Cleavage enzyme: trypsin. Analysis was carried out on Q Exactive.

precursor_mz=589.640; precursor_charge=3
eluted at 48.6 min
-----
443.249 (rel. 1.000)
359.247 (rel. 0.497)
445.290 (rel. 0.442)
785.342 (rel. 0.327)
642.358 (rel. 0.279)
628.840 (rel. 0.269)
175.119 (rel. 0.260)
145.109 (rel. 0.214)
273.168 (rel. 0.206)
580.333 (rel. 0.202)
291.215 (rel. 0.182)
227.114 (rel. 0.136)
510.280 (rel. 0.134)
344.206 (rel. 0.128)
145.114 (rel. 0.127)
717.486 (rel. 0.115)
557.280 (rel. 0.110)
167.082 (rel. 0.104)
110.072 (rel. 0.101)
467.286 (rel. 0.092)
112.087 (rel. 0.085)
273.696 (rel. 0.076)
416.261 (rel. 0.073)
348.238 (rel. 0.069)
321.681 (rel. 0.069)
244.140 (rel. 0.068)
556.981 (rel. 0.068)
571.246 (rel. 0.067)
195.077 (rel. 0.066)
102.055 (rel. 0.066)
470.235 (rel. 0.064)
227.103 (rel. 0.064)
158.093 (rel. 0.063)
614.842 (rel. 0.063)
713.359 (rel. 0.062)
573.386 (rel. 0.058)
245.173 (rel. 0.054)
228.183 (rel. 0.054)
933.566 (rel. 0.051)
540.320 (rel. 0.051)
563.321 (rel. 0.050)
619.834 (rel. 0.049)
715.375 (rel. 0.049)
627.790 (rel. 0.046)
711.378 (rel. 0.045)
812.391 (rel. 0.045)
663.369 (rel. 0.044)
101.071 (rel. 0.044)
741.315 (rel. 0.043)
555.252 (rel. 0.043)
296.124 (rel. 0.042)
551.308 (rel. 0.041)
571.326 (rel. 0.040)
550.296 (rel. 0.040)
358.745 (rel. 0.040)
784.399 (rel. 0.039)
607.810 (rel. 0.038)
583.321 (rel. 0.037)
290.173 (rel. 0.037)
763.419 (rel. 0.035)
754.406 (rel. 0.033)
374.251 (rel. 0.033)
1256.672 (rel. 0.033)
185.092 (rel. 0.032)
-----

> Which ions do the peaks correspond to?
  291.215 y1
  348.238 y2
  445.290 y3
  717.486 y4
  359.247 y4²⁺
  933.566 y6
  467.286 y6²⁺
  580.333 y8²⁺
  273.168 b1
  344.206 b2
  571.326 y8-H2O²⁺
  614.842 y9-H3PO4²⁺
  663.369 y10-H3PO4²⁺
  510.280 b4-H3PO4
  245.173 a1
  556.981 prec-H3PO4³⁺
  715.375 int PETDK(itraq4)
  101.071 imm. Q
  102.055 imm. E
  145.109 cleaved tag

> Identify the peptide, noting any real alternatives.
(itraq4)-QAPS(ph)PETDK(itraq4)PGK(itraq4)
ID confidence: confident

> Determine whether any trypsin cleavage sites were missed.
No, none.

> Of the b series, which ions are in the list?
b1 and b2.

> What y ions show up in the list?
y1, y2, y3, y4, y6 and y8.